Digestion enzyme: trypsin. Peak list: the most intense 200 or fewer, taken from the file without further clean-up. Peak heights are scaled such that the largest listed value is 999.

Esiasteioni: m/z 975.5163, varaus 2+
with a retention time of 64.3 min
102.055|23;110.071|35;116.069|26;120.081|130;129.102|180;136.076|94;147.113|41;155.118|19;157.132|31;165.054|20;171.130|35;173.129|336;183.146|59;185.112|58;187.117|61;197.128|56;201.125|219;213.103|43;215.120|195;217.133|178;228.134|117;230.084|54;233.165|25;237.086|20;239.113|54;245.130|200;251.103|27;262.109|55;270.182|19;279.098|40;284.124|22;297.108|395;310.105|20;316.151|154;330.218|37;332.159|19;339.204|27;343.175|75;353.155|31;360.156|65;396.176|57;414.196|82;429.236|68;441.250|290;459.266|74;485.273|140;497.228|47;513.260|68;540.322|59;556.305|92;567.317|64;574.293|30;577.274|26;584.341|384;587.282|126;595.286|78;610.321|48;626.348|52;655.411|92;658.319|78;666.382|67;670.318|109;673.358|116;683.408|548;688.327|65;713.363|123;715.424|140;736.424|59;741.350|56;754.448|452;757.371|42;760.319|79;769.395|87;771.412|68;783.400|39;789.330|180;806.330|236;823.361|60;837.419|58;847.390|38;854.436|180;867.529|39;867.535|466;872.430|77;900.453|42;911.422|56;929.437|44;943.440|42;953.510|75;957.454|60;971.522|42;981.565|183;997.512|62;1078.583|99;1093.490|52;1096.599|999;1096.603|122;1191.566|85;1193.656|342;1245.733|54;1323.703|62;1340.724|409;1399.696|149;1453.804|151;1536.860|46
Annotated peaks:
y2 +DY 297.108
y3 +V 396.176
y4 +T 497.228
y6 +FI 757.371
y7 +P 854.436
b4 485.273
b5 +V 584.341
b6 +V 683.408
b7 +A 754.448
b8 +I 867.529
b9 +N 981.565
b10 +D 1096.599
b11 +P 1193.656
b12 +F 1340.724
b13 +I 1453.804
y2-H2O 279.098
b3-NH3 339.204
b5-NH3 567.317
b6-NH3 666.382
b10-H2O 1078.583
b12-NH3 1323.703
a6 655.411
internal TV-CO 173.129
internal TV 201.125
internal PF-CO 217.133
internal NI 228.134
internal PF 245.130
internal VVA 270.182
internal TVD 316.151
internal DPF 360.156
internal AIND 414.196
internal ITVD 429.236
internal PFITVD 673.358
imm(E) 102.055
imm(F) 120.081
imm(Y) 136.076
Assignment: KNIEVVAINDPFITVDY (0.99)
Molecular formula: C90H140N20O28; Error: +1.8 ppm; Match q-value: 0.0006